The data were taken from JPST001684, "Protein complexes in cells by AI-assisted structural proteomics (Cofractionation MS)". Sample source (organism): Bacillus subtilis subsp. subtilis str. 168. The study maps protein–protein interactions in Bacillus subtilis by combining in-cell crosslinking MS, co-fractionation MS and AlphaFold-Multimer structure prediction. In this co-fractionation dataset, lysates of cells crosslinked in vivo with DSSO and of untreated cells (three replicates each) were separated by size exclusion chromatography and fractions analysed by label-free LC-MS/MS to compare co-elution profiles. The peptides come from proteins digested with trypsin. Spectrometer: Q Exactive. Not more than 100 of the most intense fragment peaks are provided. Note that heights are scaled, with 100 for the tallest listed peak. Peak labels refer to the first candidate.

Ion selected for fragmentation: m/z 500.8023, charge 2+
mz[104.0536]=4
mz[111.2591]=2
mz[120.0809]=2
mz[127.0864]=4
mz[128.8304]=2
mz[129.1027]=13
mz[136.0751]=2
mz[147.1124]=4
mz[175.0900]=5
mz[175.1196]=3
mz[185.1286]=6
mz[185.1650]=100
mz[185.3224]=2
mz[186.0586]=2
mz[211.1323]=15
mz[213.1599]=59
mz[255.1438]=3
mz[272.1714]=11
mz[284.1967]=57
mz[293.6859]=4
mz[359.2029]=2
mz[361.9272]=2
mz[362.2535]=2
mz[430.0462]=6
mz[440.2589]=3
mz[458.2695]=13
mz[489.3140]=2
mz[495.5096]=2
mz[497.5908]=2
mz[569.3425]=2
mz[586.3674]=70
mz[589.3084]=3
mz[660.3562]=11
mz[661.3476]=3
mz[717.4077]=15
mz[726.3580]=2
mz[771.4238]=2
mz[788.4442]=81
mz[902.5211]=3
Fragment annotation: 147.1124 (y1+) | 489.3140 (y4+) | 586.3674 (y5+) | 293.6859 (y5++) | 717.4077 (y6+) | 359.2029 (y6++) | 788.4442 (y7+) | 213.1599 (b2+) | 284.1967 (b3+) | 129.1027 (y1-H2O+) | 569.3425 (y5-NH3+) | 771.4238 (y7-NH3+) | 185.1650 (a2+) | 185.1286 (int. IA) | 440.2589 (int. PSVR) | 104.0536 (imm(M))
Peptide candidates:
* VIAMPSVRK, probability 99%
Precursor error: +0.1 ppm; Bonds covered: 5 of 8; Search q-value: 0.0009; Protein match: Dihydrolipoyllysine-residue acetyltransferase component of pyruvate dehydrogenase complex (pdhC, P21883); Protein positions: 140-148; Taxon: Bacillus subtilis; Precursor neutral mass: 999.590 Da